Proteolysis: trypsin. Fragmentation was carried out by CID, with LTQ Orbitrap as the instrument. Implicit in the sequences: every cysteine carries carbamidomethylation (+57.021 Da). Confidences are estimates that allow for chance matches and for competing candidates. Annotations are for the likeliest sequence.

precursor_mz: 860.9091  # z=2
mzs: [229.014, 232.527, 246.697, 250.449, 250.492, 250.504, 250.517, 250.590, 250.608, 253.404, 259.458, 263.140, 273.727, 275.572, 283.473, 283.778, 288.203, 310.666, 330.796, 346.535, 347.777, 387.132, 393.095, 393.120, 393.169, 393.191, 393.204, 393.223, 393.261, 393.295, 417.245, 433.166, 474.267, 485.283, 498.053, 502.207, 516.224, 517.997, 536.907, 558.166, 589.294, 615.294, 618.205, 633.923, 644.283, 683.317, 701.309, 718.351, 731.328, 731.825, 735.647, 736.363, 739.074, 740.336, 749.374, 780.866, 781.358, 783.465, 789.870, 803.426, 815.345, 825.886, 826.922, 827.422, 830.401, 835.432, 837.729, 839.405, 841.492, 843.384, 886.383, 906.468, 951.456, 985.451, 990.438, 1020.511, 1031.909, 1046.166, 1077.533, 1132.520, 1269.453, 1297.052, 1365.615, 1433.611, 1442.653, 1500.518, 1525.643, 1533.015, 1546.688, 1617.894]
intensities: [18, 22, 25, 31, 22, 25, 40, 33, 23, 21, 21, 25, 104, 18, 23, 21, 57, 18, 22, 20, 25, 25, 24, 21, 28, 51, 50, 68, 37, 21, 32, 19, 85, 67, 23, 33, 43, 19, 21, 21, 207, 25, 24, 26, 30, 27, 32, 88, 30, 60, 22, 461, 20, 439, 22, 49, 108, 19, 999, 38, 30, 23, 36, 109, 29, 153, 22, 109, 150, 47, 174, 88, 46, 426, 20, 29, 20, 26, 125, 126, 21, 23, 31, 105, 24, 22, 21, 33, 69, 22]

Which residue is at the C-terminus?
Arginine [R].

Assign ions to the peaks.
[(288.203, "y2+ +LR"), (417.245, "y3+ +E"), (474.267, "y4+ +G"), (589.294, "y5+ +D"), (736.363, "y6+ +F"), (835.432, "y7+ +V"), (906.468, "y8+ +A"), (1020.511, "y9+ +N"), (1077.533, "y10+ +G"), (1365.615, "y12+ +CQ"), (683.317, "y12++"), (740.336, "y13++ +N"), (789.870, "y14++ +V"), (516.224, "b4+"), (644.283, "b5+ +Q"), (701.309, "b6+ +G"), (815.345, "b7+ +N"), (886.383, "b8+ +A"), (985.451, "b9+ +V"), (1132.520, "b10+ +F"), (1433.611, "b13+ +DGE"), (1546.688, "b14+ +L"), (718.351, "y6-H2O+"), (731.328, "y13-H2O++"), (731.825, "y13-NH3++"), (780.866, "y14-H2O++"), (781.358, "y14-NH3++"), (502.207, "int VNCQ")]

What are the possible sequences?
[Carbamyl]-VVNCQGNAVFDGELR
Confidence in the match: 90%

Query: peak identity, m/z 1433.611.
m/z 1433.611, ion b13+, the first 13 residues (VVNCQGNAVFDGE), charge 1+.

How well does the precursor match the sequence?
The error is +2.2 ppm, given a calculated m/z of 860.9072.

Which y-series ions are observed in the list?
y2, y3, y4, y5, y6, y7, y8, y9, y10, y12, y13 and y14.

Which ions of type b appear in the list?
b4, b5, b6, b7, b8, b9, b10, b13 and b14.